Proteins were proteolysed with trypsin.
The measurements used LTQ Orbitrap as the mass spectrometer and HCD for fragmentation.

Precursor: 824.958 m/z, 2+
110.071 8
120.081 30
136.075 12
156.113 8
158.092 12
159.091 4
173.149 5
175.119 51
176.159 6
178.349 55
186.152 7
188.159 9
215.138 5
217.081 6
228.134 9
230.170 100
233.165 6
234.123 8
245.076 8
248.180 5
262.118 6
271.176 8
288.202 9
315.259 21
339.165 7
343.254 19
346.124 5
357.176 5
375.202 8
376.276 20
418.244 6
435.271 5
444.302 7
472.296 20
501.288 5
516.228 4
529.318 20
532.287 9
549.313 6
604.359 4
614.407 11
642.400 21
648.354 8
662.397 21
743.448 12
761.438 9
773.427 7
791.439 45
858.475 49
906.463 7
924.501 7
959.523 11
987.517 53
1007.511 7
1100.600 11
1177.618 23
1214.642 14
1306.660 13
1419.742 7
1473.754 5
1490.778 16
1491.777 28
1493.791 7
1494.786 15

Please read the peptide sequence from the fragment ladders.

Precursor m/z 824.958, charge 2+, neutral mass 1647.901 Da.

The y series goes from the C-terminus, and its starting value is water plus a proton (19.018):
y1 175.119: +156.101 = R
y2 288.202: +113.083 = L/I
y3 435.271: +147.069 = F
y4 549.313: +114.042 = N
y5 662.397: +113.084 = L/I
y6 791.439: +129.042 = E
y7 906.463: +115.024 = D
y8 1007.511: +101.048 = T
y10 1177.618: +170.107 = perhaps A + V, or G + L/I (order unknown)
y11 1306.660: +129.042 = E
Interval from the last y ion to the full peptide (MH+): 342.25 = L/I with the terminal +229.16

b series, N-terminal end first, starting from the mass of a proton (1.007):
b1 343.254: +342.247 = L/I with the terminal +229.16
b2 472.296: +129.042 = E
b3 529.318: +57.022 = G
b4 642.400: +113.082 = L/I
b5 743.448: +101.048 = T
b6 858.475: +115.027 = D
b7 987.517: +129.042 = E
b8 1100.600: +113.083 = L/I
b9 1214.642: +114.042 = N
Delta (MH+ - H2O - last b): 416.26 = residues not identified by this step

The matched peptide reads (tmt)-LEGLTDEINFLR and has a calculated mass of 1647.903 Da. The steps do not tell L from I, so the letters chosen there are not shown by the ladders.

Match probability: 0.99
Peak annotations:
imm(F)	120.081
y1-NH3	158.092
y1	175.119
LT internal	215.138
TD internal	217.081
IN internal	228.134
intact tag	230.170
NF-CO internal	234.123
DE internal	245.076
NF internal	262.118
y2-NH3	271.176
y2	288.202
a1	315.259
EIN-H2O internal	339.165
b1	343.254
TDE internal	346.124
EIN internal	357.176
INF internal	375.202
y3-NH3	418.244
y3	435.271
a2	444.302
b2	472.296
b3	529.318
y4-NH3	532.287
y4	549.313
a4	614.407
b4	642.400
y5	662.397
b5	743.448
y6-H2O	773.427
y6	791.439
b6	858.475
y7	906.463
a7	959.523
b7	987.517
y8	1007.511
b8	1100.600
y10	1177.618
b9	1214.642
y11	1306.660